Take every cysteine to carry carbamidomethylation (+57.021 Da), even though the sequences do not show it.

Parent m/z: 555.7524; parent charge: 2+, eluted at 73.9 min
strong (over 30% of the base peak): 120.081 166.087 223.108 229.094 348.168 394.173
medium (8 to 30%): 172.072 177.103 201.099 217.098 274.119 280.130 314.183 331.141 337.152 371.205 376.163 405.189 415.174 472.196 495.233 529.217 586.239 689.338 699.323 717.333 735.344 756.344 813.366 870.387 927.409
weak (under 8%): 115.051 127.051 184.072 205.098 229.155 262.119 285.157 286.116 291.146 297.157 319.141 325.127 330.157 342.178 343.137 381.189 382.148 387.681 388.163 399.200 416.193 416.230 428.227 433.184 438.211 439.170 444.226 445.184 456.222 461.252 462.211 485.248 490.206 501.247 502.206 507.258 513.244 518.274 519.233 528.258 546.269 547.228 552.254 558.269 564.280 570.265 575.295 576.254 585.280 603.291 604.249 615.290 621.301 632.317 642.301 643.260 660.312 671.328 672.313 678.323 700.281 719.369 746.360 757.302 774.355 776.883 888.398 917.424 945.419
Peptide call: GGGGFGGGGIGGGGF
Estimated probability: 0.99
PTMs: none; Elemental formula: C48H67N15O16; Theoretical neutral mass: 1109.4890 Da; Intensity explained: 70%; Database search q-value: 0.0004; Protein: Keratin, type II cytoskeletal 1 (KRT1, P04264); Residues: 105-119; Precursor neutral mass: 1109.490 Da; Residues whose order the peaks leave open: none
Matched peaks:
115.051 → b2+
120.081 → F immonium
166.087 → y1+
172.072 → b3+
201.099 → a4+
205.098 → y2-H2O+
223.108 → y2+
229.094 → b4+
262.119 → y3-H2O+
280.130 → y3+
285.157 → internal GGGI
319.141 → y4-H2O+
337.152 → y4+
348.168 → a5+
376.163 → b5+
394.173 → y5+
405.189 → a6+
415.174 → b6-H2O+
433.184 → b6+
462.211 → a7+
472.196 → b7-H2O+
490.206 → b7+
507.258 → y6+
519.233 → a8+
529.217 → b8-H2O+
547.228 → b8+
564.280 → y7+
576.254 → a9+
586.239 → b9-H2O+
604.249 → b9+
621.301 → y8+
678.323 → y9+
689.338 → a10+
699.323 → b10-H2O+
717.333 → b10+
735.344 → y10+
746.360 → a11+
756.344 → b11-H2O+
774.355 → b11+
813.366 → b12-H2O+
870.387 → b13-H2O+
888.398 → b13+
917.424 → a14+
927.409 → b14-H2O+
945.419 → b14+

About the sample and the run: The sample was prepared from Homo sapiens. Conditions of this sample: method: Orbitrap Fusion Lumos, chymotrypsin digest, EThcD. Digestion was done with chymotrypsin. The fragments were produced by HCD.